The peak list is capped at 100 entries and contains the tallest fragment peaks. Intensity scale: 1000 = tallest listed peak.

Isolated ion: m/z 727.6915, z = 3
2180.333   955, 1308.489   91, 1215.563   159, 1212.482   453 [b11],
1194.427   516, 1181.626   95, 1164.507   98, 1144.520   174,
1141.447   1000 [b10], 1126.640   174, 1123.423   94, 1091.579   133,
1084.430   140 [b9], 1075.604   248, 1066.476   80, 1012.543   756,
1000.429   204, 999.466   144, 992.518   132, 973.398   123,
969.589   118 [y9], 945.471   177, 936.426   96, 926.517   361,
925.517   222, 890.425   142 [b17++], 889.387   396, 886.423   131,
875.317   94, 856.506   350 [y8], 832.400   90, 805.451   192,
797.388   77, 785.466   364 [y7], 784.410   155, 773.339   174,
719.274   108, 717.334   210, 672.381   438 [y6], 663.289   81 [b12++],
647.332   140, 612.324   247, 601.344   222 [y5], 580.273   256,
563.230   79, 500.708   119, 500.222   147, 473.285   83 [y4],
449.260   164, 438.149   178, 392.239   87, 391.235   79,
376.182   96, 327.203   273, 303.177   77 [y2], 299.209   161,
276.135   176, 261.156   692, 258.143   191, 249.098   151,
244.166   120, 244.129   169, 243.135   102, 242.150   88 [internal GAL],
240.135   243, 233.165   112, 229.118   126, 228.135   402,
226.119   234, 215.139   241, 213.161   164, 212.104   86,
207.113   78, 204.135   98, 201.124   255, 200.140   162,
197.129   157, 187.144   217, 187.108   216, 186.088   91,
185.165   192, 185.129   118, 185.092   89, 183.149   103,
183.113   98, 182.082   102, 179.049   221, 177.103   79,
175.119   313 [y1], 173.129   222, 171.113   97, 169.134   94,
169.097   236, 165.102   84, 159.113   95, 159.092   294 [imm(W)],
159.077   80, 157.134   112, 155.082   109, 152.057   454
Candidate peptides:
#1 C[Carbamidomethyl]TH[Carbamidomethyl]WAEGGQGALALAQAVQR (weak)
#2 [Carbamidomethyl]-C[Carbamidomethyl]THWAEGGQGALALAQAVQR (very weak)
Measured neutral mass: 2180.053 Da

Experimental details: Derived from Mus musculus. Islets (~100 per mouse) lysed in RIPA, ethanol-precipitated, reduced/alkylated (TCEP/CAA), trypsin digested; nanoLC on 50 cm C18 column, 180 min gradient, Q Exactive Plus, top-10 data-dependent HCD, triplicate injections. Sample details: strain: NOD; material: pancreatic islets. Cleaved with trypsin. Fragments with a clear isotope pattern were recalculated as singly charged ions.